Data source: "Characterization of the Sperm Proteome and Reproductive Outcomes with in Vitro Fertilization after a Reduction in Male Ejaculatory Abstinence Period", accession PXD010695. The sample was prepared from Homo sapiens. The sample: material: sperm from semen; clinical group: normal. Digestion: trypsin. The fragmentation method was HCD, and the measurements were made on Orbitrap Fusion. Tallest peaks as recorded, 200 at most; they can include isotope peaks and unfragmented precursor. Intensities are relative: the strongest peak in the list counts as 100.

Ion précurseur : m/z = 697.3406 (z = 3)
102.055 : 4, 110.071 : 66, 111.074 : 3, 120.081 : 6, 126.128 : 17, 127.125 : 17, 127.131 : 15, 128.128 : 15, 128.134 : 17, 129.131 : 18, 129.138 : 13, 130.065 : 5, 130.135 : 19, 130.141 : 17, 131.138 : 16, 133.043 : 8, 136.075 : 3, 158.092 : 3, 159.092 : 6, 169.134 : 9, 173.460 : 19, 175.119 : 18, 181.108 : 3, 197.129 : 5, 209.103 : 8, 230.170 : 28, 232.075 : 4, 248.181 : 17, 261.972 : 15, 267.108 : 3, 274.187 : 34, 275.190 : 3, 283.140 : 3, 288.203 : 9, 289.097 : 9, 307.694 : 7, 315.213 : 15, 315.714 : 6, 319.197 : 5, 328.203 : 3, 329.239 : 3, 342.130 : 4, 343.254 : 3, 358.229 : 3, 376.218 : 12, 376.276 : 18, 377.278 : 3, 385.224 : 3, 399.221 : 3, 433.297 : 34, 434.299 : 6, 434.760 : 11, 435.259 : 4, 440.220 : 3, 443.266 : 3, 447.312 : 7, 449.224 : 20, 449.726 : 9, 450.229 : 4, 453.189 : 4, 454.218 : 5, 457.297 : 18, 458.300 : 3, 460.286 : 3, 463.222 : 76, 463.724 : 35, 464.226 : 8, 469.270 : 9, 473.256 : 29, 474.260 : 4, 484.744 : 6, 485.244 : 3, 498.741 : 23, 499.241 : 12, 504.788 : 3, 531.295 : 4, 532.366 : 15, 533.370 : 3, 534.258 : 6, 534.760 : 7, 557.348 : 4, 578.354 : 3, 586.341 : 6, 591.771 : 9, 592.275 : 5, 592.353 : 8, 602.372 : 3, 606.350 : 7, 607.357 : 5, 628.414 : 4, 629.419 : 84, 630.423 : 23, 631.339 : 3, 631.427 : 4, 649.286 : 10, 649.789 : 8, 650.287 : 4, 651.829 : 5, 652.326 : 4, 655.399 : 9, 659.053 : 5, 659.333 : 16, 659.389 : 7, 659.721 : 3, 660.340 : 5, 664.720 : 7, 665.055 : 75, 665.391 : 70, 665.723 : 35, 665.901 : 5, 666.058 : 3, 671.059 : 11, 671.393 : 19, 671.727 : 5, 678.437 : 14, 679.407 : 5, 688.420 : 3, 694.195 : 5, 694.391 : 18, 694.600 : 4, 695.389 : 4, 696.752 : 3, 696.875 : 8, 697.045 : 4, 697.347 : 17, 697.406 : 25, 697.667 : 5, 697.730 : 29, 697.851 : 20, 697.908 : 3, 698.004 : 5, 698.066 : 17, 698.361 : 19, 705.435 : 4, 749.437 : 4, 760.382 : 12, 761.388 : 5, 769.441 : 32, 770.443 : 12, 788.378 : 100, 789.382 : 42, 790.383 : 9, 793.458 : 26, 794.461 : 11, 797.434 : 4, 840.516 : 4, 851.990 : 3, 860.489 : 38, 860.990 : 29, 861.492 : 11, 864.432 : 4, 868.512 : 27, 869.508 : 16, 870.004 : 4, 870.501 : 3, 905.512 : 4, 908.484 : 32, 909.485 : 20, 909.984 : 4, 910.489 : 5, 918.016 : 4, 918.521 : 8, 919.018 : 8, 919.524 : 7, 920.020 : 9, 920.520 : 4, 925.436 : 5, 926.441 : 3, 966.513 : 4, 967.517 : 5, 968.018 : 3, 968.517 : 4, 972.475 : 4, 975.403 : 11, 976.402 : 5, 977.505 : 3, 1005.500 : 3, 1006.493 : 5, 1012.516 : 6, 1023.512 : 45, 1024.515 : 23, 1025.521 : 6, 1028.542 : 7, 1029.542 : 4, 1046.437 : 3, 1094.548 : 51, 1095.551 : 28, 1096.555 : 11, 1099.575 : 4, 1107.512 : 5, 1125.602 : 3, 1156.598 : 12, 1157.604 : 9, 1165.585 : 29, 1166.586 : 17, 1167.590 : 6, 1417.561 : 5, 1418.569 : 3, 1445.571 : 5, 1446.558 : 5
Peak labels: y1 +R at 175.119 | y2 +I at 288.203 | y4 +AT at 460.286 | y6 +SF at 694.391 | y7 +V at 793.458 | y8 +D at 908.484 | y9 +N[+0.9840] at 1023.512 | y10 +A at 1094.548 | y11 +A at 1165.585 | y12^2+ +H at 651.829 | b1 +[+229.1629]-Q at 358.229 | b2 +D at 473.256 | b3 +W at 659.333 | b4 +E at 788.378 | b5 +H at 925.436 | b5^2+ at 463.222 | b6^2+ +A at 498.741 | b7^2+ +A at 534.258 | b8^2+ +N[+0.9840] at 591.771 | b9^2+ +D at 649.286 | y1-NH3 at 158.092 | y4-NH3 at 443.266 | y9-H2O at 1005.500 | y9-NH3 at 1006.493 | b5-H2O^2+ at 454.218 | a3 at 631.339 | a4 at 760.382 | p^3+ at 697.347 | internal HA-CO at 181.108 | internal HA at 209.103 | internal EH at 267.108 | internal WEH at 453.189 | imm(E) at 102.055 | imm(H) at 110.071 | imm(F) at 120.081 | imm(W) at 159.092 | whole tag at 230.170 | reporter ion at 126.128 | reporter ion at 127.125 | reporter ion at 127.131 | reporter ion at 128.128 | reporter ion at 128.134 | reporter ion at 129.131 | reporter ion at 129.138 | reporter ion at 130.135 | reporter ion at 130.141 | reporter ion at 131.138 | imm(H) isotope at 111.074 | b5^2+ isotope at 463.724 | b5^2+ 2nd isotope at 464.226 | b2 isotope at 474.260 | b6^2+ isotope at 499.241 | b7^2+ isotope at 534.760 | b8^2+ isotope at 592.275 | b9^2+ isotope at 649.789 | b9^2+ 2nd isotope at 650.287 | y12^2+ isotope at 652.326 | b3 isotope at 660.340 | y6 isotope at 695.389 | a4 isotope at 761.388 | b4 isotope at 789.382 | b4 2nd isotope at 790.383 | y7 isotope at 794.461 | y8 isotope at 909.485 | y8 2nd isotope at 910.489 | b5 isotope at 926.441 | y9 isotope at 1024.515 | y9 2nd isotope at 1025.521 | y10 isotope at 1095.551 | y10 2nd isotope at 1096.555 | y11 isotope at 1166.586 | y11 2nd isotope at 1167.590
Match: [+229.1629]-QDWEHAAN[+0.9840]DVSFATIR
P(correct): 99%
Not ruled out: none in contention
Mods: a TMT 6/10/11-plex tag on the N-terminus and deamidation on N8 | Calculated monoisotopic mass: 2089.0068 Da | Source protein: Signal transducer and activator of transcription 1-alpha/beta (STAT1, P42224) | Location: 41-56 | Order taken from the database: S11-F12, A13-T14